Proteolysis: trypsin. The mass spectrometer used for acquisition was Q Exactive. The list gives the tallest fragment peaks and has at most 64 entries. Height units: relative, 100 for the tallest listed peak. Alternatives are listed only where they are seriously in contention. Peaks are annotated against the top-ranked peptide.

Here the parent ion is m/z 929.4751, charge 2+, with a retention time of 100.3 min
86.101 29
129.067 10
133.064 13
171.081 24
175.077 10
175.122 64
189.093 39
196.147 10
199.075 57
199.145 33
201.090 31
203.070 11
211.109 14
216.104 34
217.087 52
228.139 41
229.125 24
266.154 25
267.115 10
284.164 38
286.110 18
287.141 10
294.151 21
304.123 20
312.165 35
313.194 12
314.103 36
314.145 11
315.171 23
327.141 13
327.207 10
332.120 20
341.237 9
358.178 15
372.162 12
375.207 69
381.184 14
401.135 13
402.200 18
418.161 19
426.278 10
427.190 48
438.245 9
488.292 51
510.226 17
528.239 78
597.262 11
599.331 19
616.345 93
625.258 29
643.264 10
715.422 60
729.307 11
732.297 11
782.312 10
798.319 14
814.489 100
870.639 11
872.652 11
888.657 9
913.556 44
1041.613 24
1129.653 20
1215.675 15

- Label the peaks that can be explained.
  814.489 → y7
616.345 → y5
528.239 → b5
375.207 → y3
175.122 → y1
715.422 → y6
199.075 → b2
217.087 → DT internal
488.292 → y4
427.190 → b4
913.556 → y8
228.139 → QV internal
189.093 → DT-28 internal
284.164 → a3
314.103 → DTD-18 internal
312.165 → b3
216.104 → SQ internal
199.145 → VV internal
201.090 → AE internal
625.258 → b6-18
86.101 → L/I immonium
229.125 → ID internal
1041.613 → y9
171.081 → a2
315.171 → SQV internal
294.151 → b3-18
304.123 → TDS internal
332.120 → DTD internal
599.331 → y5-17
418.161 → DSSQ internal
286.110 → TDS-18 internal
402.200 → SSQV internal
510.226 → b5-18
1215.675 → y11
358.178 → y3-17
313.194 → QIA internal
203.070 → DS internal
287.141 → y2-17
327.207 → QVV internal
175.077 → SS internal
426.278 → QVVV internal
643.264 → b6

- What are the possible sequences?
  [Gln->pyro-Glu]-QSIDTDSSQVVVQIAER [99%]